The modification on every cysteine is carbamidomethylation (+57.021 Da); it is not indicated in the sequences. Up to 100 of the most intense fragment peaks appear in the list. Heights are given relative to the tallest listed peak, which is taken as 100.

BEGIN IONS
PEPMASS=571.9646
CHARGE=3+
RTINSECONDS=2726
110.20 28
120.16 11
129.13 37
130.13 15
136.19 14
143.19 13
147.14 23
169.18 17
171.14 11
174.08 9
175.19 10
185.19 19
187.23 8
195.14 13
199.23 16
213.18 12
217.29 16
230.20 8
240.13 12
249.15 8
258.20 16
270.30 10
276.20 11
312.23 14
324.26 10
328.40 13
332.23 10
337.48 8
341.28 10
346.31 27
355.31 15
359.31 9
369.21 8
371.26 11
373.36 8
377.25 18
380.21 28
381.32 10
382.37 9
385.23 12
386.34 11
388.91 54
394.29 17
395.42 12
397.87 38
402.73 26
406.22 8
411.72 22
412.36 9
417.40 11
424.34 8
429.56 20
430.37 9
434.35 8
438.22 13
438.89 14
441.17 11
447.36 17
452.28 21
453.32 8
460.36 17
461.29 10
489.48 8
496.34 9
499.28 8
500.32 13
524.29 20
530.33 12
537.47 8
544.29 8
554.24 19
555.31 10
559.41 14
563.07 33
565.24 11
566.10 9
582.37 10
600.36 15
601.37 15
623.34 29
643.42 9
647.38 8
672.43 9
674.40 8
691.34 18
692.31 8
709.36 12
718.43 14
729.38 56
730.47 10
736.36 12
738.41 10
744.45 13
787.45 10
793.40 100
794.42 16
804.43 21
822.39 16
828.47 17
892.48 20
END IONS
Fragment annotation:
147.14 y1 +K
276.20 y2 +E
377.25 y3 +T
524.29 y4 +M(ox)
623.34 y5 +V
736.36 y6 +L
793.40 y7 +G
892.48 y8 +V
258.20 b2 +EK
452.28 b4 +GH
709.36 b6 +EQ
355.31 b6^2
822.39 b7 +L
411.72 b7^2
129.13 y1-H2O
718.43 y6-H2O
240.13 b2-H2O
230.20 a2
424.34 a4
110.20 imm H
453.32 b4 13C
794.42 y7 13C
Proposed peptides:
- EKGHEQLVGLVM(ox)TEK: 99%
PTMs: oxidation on M12
Formula: C73H124N20O25S

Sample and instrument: Sample origin: Salmonella phage SPN3US. Sample details: material: cells; medium: M9CA medium with glucose. Digestion enzyme: trypsin. The instrument in this experiment was Orbitrap Fusion Lumos. Fragment m/z values are accurate only to about 0.5.